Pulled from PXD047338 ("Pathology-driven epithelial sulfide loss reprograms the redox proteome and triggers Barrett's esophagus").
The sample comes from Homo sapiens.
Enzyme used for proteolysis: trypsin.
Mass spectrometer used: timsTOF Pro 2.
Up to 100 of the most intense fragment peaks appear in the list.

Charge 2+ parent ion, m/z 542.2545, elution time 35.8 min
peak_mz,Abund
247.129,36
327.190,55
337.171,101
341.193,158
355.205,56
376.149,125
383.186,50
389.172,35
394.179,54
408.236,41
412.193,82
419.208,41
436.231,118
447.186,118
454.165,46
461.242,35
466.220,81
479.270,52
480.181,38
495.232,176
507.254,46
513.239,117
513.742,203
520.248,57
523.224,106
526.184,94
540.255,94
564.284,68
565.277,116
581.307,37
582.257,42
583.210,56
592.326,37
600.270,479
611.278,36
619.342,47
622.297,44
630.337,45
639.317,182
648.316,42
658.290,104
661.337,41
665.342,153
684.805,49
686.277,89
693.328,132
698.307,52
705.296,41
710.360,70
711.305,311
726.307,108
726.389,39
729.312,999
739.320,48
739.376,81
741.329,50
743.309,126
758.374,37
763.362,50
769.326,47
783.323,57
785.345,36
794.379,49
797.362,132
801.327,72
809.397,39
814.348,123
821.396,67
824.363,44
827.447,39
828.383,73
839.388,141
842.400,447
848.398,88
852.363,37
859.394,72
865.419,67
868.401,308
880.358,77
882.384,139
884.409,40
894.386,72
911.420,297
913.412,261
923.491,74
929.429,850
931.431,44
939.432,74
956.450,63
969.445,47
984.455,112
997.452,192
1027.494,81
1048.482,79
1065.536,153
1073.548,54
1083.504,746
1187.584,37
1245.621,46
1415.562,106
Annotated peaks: 729.312 [y7]; 929.429 [y9]; 1083.504 [precursor]; 600.270 [y6]; 842.400 [y8]; 711.305 [y7-H2O]; 911.420 [y9-H2O]; 513.742 [y10 2+]; 495.232 [y5-H2O]; 341.193 [y3]; 743.309 [b8]; 513.239 [y5]; 466.220 [b5-H2O]; 582.257 [y6-H2O]
Best candidate: GPSLESGDHGK
Assignment confidence: 0.99
Other candidates: none found
Mods: none
Theoretical neutral mass: 1082.4993 Da
Intensity explained: 43%
From protein: Neuroblast differentiation-associated protein AHNAK (AHNAK, Q09666)
Location: 293-303
Species: Homo sapiens
Residues the ladder does not order: G7-D8, H9-K11